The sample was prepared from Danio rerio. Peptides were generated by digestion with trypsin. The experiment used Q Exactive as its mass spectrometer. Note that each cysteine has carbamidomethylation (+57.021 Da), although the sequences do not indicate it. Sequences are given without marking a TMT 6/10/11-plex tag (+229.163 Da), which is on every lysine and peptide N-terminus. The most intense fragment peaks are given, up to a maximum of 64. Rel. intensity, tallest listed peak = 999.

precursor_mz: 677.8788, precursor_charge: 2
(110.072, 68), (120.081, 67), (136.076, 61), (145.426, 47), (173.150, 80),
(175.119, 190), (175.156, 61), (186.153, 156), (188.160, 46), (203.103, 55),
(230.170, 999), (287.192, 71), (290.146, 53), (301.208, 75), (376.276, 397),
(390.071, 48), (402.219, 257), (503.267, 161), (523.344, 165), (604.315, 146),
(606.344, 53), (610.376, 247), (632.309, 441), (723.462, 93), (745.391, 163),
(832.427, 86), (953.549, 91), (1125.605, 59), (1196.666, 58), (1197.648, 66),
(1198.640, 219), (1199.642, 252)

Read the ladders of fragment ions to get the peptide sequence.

The neutral mass is 1353.743 Da for the 2+ precursor at m/z 677.8788.

y ladder from the C-terminus, baseline water + proton = 19.018:
y1 376.276: +357.258 = K(+229.16)
y2 523.344: +147.068 = F
y3 610.376: +87.032 = S
y4 723.462: +113.086 = L/I
y6 953.549: +230.087 = a gap (could be E + T, in either order)
Last y ion to whole peptide (MH+): 401.20 = a gap (could be D + G, after taking off the terminal +229.16, in either order)

b-ion ladder, read starting at the N-terminus, from a single proton (1.007):
b1 287.192: +286.185 = G with the terminal +229.16
b2 402.219: +115.027 = D
b3 503.267: +101.048 = T
b4 632.309: +129.042 = E
b5 745.391: +113.082 = L/I
b6 832.427: +87.036 = S
The last b ion falls 504.31 short of MH+ minus water, which corresponds to a gap (could be F + K(+229.16), or K(+229.16) + M(+15.99), in either order)

GDTEISFK matches; calculated mass 1353.755 Da. Caveat: nothing in these steps tells L from I.

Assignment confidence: 0.99
Peak identities:
120.081 → imm. F
230.170 → tag ion
287.192 → b1
376.276 → y1
402.219 → b2
503.267 → b3
523.344 → y2
604.315 → a4
610.376 → y3
632.309 → b4
723.462 → y4
745.391 → b5
832.427 → b6
953.549 → y6